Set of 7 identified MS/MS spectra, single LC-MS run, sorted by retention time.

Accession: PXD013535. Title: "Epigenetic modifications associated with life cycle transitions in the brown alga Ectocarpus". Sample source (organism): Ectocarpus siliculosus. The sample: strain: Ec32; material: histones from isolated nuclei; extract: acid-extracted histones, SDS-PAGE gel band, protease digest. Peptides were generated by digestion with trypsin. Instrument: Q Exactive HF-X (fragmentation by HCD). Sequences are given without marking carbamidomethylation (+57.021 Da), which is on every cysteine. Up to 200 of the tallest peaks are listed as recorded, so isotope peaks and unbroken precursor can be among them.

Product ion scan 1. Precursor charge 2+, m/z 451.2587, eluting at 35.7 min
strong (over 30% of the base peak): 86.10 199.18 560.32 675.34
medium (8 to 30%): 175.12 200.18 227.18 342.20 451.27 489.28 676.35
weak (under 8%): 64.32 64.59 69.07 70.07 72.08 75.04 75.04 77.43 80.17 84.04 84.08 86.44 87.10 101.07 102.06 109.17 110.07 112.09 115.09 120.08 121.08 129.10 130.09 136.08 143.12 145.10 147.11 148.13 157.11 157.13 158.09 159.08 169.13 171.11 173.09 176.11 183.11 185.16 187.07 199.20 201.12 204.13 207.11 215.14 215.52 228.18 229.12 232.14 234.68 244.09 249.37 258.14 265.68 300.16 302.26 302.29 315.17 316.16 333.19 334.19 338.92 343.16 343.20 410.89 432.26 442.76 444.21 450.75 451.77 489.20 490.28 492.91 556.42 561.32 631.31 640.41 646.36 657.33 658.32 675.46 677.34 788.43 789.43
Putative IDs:
* LIDAGVTGR	almost certain
Modified residues: none | From protein: Uncharacterized protein (Esi_0135_0027, D7FJN0) | Species: Ectocarpus siliculosus
What each peak is: immonium V (72.08); immonium L/I (86.10); immonium L/I M+1 (87.10); immonium R-NH3 (112.09); y1-H2O (157.11); y1-NH3 (158.09); int. TG (159.08); y1 (175.12); int. VT-H2O (183.11); int. DA (187.07); a2 (199.18); a2 M+1 (200.18); int. VT (201.12); b2 (227.18); b2 M+1 (228.18); int. ID (229.12); y2 (232.14); int. DAG (244.09); int. GVT (258.14); int. IDA (300.16); int. GVTG (315.17); y3-NH3 (316.16); y3 (333.19); y3 M+1 (334.19); b3 (342.20); int. DAGV (343.16); b3 M+1 (343.20); y4 (432.26); y5 (489.28); y5 M+1 (490.28); y6 (560.32); y6 M+1 (561.32); y7-H2O (657.33); y7-NH3 (658.32); y7 (675.34); y7 M+1 (676.35); y8 (788.43); y8 M+1 (789.43)

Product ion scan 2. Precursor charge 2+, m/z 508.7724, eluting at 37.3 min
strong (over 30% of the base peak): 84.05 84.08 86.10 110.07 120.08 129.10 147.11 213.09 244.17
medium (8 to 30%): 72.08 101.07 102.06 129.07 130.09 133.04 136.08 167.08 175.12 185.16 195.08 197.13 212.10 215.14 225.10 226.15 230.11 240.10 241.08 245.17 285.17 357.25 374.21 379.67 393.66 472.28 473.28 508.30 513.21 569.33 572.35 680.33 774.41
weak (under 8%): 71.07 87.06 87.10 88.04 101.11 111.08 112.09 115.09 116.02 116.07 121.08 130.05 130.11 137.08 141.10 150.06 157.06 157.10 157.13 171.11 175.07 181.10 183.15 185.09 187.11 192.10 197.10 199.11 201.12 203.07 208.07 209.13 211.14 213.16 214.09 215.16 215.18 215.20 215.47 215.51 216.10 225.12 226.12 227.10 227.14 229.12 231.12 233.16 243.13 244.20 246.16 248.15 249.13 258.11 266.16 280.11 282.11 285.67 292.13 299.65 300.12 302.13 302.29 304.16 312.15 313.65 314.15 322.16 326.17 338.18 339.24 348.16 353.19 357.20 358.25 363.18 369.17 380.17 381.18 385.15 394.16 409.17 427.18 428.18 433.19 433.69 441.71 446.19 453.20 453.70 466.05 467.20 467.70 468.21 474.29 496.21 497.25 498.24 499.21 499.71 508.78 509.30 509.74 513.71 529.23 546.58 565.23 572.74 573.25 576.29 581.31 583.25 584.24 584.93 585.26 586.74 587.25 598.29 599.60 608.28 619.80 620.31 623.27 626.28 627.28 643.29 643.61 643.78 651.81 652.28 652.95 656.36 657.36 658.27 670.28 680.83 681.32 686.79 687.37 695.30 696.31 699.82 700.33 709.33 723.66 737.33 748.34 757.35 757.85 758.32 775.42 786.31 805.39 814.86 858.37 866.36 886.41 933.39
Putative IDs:
* EISDVVQAR	almost certain
Modified residues: none | From protein: Pyrophosphate--fructose 6-phosphate 1-phosphotransferase (Esi_0286_0022, D7FV23) | Species: Ectocarpus siliculosus
What each peak is: immonium V (72.08); immonium E-H2O (84.05); immonium L/I (86.10); immonium L/I M+1 (87.10); immonium D (88.04); immonium Q (101.07); a1 (102.06); immonium R-NH3 (112.09); y1 (175.12); a2 (215.14); b2-H2O (225.12); b2 (243.13); y2 (246.16); b3-H2O (312.15); y3 (374.21); b4-H2O (427.18); y4 (473.28); y4 M+1 (474.29); y5 (572.35); y6 (687.37); y7 (774.41)

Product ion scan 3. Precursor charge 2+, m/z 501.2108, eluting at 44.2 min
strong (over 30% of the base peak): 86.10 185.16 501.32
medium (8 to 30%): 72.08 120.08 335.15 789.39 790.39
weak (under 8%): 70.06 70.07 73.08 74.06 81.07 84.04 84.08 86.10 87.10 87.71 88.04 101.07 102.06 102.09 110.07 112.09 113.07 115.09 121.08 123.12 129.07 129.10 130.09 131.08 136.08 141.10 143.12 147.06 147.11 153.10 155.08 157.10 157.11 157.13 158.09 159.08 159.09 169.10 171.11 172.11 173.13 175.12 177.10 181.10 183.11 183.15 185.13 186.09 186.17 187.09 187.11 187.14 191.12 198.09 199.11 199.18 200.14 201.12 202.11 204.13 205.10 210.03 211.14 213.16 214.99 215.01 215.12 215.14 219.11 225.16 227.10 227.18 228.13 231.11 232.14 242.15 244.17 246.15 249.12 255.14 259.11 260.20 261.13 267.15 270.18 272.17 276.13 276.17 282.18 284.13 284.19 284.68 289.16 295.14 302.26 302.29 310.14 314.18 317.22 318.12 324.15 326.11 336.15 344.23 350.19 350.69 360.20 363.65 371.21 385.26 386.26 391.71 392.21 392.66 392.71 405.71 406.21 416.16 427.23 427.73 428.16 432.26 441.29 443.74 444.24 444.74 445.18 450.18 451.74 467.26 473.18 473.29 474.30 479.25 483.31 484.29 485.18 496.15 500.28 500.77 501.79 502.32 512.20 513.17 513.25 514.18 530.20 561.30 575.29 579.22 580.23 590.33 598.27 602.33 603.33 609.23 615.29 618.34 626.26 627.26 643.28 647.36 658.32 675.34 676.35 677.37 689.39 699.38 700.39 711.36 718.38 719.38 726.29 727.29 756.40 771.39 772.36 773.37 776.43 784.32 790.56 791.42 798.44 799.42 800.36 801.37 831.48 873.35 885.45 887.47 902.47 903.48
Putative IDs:
* AGFFEDCR	almost certain
Modified residues: only the fixed ones | From protein: peptidylprolyl isomerase (Esi_0074_0004, D8LSI0) | Species: Ectocarpus siliculosus
What each peak is: immonium E-H2O (84.04); immonium D (88.04); a2 (101.07); immonium E (102.06); immonium R-NH3 (112.09); immonium F (120.08); immonium F M+1 (121.08); b2 (129.07); y1-H2O (157.11); y1-NH3 (158.09); y1 (175.12); b3 (276.13); y2-NH3 (318.12); y2 (335.15); y2 M+1 (336.15); y5(2+) (363.65); y3 (450.18); y4 (579.22); y4 M+1 (580.23); y5 (726.29); y5 M+1 (727.29); y6 (873.35)

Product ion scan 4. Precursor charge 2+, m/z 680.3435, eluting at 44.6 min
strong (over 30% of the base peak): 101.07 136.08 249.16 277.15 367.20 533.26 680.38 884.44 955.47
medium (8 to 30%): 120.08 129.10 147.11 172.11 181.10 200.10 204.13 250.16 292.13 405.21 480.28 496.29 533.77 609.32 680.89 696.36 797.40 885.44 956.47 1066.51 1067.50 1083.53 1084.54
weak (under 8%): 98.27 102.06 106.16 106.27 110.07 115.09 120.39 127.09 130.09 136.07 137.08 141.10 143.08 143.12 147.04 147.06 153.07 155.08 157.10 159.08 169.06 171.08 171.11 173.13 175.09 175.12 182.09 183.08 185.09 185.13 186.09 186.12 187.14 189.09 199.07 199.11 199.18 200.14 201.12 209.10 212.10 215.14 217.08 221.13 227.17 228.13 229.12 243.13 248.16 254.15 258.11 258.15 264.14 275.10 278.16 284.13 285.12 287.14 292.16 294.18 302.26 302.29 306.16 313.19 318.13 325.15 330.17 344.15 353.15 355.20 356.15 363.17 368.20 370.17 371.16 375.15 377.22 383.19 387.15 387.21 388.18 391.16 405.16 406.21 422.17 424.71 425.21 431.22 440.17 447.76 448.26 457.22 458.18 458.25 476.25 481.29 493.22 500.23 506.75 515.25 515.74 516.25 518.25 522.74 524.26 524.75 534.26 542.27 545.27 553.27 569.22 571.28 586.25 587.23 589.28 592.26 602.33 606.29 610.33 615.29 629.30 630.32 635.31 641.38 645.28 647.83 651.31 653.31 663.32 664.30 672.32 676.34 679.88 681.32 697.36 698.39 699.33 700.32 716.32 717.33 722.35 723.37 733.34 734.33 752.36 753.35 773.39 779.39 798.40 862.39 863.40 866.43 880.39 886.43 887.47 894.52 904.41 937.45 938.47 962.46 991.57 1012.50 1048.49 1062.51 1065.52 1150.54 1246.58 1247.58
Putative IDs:
* LYQASTSELYGK	almost certain
Modified residues: none
What each peak is: immonium Q (101.07); immonium E (102.06); y1-H2O (129.10); y1-NH3 (130.09); immonium Y (136.08); immonium Y M+1 (137.08); y1 (147.11); int. AS (159.08); int. ST-H2O (171.08); int. QA-CO (172.11); y2-H2O (186.12); int. ST (189.09); int. SE-H2O (199.07); int. QA (200.10); y2 (204.13); int. EL-CO (215.14); int. SE (217.08); int. EL (243.13); a2 (249.16); a2 M+1 (250.16); int. YQ-CO (264.14); b2 (277.15); b2 M+1 (278.16); int. QAS (287.14); int. YQ (292.13); int. TSE (318.13); int. SEL (330.17); int. YQA (363.17); y3 (367.20); y3 M+1 (368.20); a3 (377.22); int. QAST (388.18); int. STSE (405.16); b3 (405.21); b3 M+1 (406.21); b4 (476.25); y4 (480.28); y4 M+1 (481.29); y10-H2O(2+) (533.26); y10-H2O(2+) M+1 (533.77); y10(2+) (542.27); b5-H2O (545.27); y5 (609.32); y5 M+1 (610.33); y11-NH3(2+) (615.29); y6 (696.36); y6 M+1 (697.36); y7-H2O (779.39); y7 (797.40); y7 M+1 (798.40); b8-H2O (862.39); y8-H2O (866.43); y8 (884.44); y8 M+1 (885.44); y9 (955.47); y9 M+1 (956.47); y10-H2O (1065.52); y10-NH3 (1066.51); y10-NH3 M+1 (1067.50); y10 (1083.53); y10 M+1 (1084.54)

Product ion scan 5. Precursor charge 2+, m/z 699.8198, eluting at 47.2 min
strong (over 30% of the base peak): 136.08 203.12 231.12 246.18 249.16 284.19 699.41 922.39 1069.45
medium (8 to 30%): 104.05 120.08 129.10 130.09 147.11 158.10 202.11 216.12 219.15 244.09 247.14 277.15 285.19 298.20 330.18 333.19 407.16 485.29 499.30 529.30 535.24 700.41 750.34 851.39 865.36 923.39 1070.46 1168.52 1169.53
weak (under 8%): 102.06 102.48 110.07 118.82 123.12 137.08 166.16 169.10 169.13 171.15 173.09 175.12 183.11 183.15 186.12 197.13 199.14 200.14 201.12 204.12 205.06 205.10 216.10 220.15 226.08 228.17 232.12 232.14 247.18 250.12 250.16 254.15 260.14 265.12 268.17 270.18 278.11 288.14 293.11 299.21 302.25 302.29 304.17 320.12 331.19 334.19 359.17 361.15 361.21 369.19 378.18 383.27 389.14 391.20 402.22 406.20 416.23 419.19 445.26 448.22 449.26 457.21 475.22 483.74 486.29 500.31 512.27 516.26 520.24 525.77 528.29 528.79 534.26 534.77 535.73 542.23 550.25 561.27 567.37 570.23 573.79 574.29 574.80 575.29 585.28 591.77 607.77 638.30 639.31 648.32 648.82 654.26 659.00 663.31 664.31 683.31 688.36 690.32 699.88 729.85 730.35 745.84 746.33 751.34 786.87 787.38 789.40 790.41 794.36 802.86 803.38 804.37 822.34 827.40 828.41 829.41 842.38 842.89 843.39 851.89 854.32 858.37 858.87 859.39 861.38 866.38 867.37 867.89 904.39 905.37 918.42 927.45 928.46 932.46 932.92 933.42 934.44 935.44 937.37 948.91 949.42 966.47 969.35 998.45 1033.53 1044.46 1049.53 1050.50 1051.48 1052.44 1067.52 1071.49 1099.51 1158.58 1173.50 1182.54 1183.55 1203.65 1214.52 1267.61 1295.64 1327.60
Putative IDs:
* MVVFGDSQSDTGR	almost certain
Modified residues: none | From protein: Uncharacterized protein (Esi_0103_0021, D8LCE7) | Species: Ectocarpus siliculosus
What each peak is: immonium M (104.05); immonium F (120.08); int. VV-CO (171.15); y1 (175.12); int. VV (199.14); a2 (203.12); a2 M+1 (204.12); int. FG (205.10); int. SQ (216.10); int. VF-CO (219.15); int. VF-CO M+1 (220.15); b2 (231.12); b2 M+1 (232.12); y2 (232.14); int. VF (247.14); int. VFG (304.17); int. FGD (320.12); b3 (330.18); b3 M+1 (331.19); y3 (333.19); y3 M+1 (334.19); int. FGDS (407.16); int. VFGD (419.19); y4 (448.22); b5-H2O (516.26); y6 (663.31); y6 M+1 (664.31); y7 (750.34); y7 M+1 (751.34); y8 (865.36); y9 (922.39); y9 M+1 (923.39); y10-NH3 (1052.44); y10 (1069.45); y10 M+1 (1070.46); y11 (1168.52); y11 M+1 (1169.53)

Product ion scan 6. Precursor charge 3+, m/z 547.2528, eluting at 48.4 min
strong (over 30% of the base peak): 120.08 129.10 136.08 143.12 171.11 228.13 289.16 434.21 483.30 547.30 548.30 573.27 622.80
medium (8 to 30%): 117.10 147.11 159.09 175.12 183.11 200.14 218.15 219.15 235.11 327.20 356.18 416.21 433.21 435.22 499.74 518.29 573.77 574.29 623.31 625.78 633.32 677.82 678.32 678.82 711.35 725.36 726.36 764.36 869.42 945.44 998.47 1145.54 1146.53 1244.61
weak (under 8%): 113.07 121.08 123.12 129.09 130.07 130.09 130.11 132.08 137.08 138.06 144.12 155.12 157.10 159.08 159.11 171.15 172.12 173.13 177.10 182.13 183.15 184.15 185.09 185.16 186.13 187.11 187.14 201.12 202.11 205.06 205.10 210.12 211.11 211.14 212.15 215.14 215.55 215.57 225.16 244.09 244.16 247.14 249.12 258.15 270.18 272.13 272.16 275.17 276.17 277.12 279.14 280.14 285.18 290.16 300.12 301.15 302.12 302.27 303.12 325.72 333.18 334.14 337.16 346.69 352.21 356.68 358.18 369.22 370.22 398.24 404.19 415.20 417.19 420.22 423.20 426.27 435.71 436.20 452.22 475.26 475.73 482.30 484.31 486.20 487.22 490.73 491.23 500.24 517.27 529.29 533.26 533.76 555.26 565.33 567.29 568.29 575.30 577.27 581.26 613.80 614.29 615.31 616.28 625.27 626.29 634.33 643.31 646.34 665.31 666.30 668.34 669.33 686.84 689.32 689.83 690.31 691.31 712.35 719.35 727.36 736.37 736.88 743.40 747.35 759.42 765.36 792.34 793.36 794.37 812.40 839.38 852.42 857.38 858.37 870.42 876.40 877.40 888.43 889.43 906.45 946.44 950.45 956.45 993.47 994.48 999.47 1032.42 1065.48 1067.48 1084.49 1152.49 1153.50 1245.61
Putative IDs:
* DFKPSDWMDGKDAK	almost certain
Modified residues: none | From protein: Nodulation protein E (KAS, D8LRQ2) | Species: Ectocarpus siliculosus
What each peak is: immonium F (120.08); immonium F M+1 (121.08); y1-H2O (129.10); y1-NH3 (130.09); y1-H2O M+1 (130.11); y1 (147.11); immonium W (159.09); y2-H2O (200.14); y2-NH3 (201.12); y2 (218.15); a2 (235.11); b5-H2O(2+) (279.14); y3 (333.18); y8(2+) (475.73); y5 (518.29); y6-H2O (615.31); y11-H2O(2+) (616.28); y11(2+) (625.27); y6 (633.32); y12(2+) (689.32); y12(2+) M+1 (689.83); b6 (690.31); b6 M+1 (691.31); y7 (764.36); y7 M+1 (765.36); b7-H2O (858.37); b7 (876.40); y8 (950.45); y9 (1065.48); y10 (1152.49); y10 M+1 (1153.50)
Further peaks fit a co-eluting peptide: FGYGTFGSTR, 2+, precursor 546.76. Ions: y1 (175.12); b2 (205.10); y4 (420.22); y5 (567.29); y6 (668.34); y7 (725.36); y8 (888.43)

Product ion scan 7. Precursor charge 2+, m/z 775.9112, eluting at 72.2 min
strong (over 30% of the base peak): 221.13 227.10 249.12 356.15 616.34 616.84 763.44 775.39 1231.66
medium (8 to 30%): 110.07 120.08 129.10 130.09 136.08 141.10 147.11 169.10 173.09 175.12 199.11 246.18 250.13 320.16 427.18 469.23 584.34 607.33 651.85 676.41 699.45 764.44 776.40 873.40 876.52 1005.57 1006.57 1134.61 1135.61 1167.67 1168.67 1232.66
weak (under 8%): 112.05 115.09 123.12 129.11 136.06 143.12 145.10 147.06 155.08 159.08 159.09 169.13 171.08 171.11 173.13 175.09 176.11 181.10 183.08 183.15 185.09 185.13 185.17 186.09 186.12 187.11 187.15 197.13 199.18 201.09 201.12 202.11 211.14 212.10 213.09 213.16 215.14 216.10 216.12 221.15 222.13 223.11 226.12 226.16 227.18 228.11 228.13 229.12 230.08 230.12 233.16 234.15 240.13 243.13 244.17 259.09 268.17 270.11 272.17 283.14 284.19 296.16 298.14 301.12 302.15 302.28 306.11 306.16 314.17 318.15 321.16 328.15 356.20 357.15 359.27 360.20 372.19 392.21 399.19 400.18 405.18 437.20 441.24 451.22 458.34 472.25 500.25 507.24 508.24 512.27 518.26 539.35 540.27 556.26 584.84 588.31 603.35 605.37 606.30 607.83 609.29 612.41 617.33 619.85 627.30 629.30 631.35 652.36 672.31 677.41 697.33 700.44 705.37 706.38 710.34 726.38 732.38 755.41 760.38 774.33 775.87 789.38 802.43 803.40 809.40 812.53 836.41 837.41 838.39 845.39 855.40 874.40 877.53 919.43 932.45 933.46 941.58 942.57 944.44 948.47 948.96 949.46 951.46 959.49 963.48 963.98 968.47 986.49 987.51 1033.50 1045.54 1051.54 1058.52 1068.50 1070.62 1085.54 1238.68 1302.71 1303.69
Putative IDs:
* TFAPEEISAM[Oxidation]VLVK	almost certain
Modified residues: oxidation on M10 | From protein: Molecular chaperones GRP78/BiP/KAR2, HSP70 superfamily (HSP, D7FQC8) | Species: Ectocarpus siliculosus
What each peak is: immonium F (120.08); y1-H2O (129.10); y1-NH3 (130.09); int. AP-CO (141.10); y1 (147.11); int. SA (159.08); int. AP (169.10); int. IS-CO (173.13); int. VL-CO (185.17); int. PE-CO (199.11); int. IS (201.12); int. VL (213.16); int. EI-CO (215.14); a2 (221.13); a2 M+1 (222.13); int. PE (227.10); int. PE M+1 (228.11); int. EI (243.13); y2 (246.18); b2 (249.12); b2 M+1 (250.13); int. EE (259.09); int. APE (298.14); b3-H2O (302.15); int. SAM[Oxidation] (306.11); int. AM[Oxidation]V (318.15); b3 (320.16); b3 M+1 (321.16); int. PEE (356.15); int. PEE M+1 (357.15); y3 (359.27); int. M[Oxidation]VL (360.20); int. SAM[Oxidation]V (405.18); int. APEE (427.18); y4 (458.34); int. PEEI (469.23); y11-CH4SO(2+) (584.34); y11-CH4SO(2+) M+1 (584.84); y5 (605.37); y11-H2O(2+) (607.33); y11-H2O(2+) M+1 (607.83); y6-CH4SO (612.41); y11(2+) (616.34); y11(2+) M+1 (616.84); y11(2+) M+2 (617.33); y12-CH4SO(2+) (619.85); int. PEEISA (627.30); y12(2+) (651.85); y12(2+) M+1 (652.36); y6 (676.41); y6 M+1 (677.41); y7-CH4SO (699.45); y7-CH4SO M+1 (700.44); y7 (763.44); y7 M+1 (764.44); y8-CH4SO (812.53); y8 (876.52); y8 M+1 (877.53); y9 (1005.57); y9 M+1 (1006.57); y10-CH4SO (1070.62); y10 (1134.61); y10 M+1 (1135.61); y11-CH4SO (1167.67); y11-CH4SO M+1 (1168.67); y11 (1231.66); y11 M+1 (1232.66); y12 (1302.71)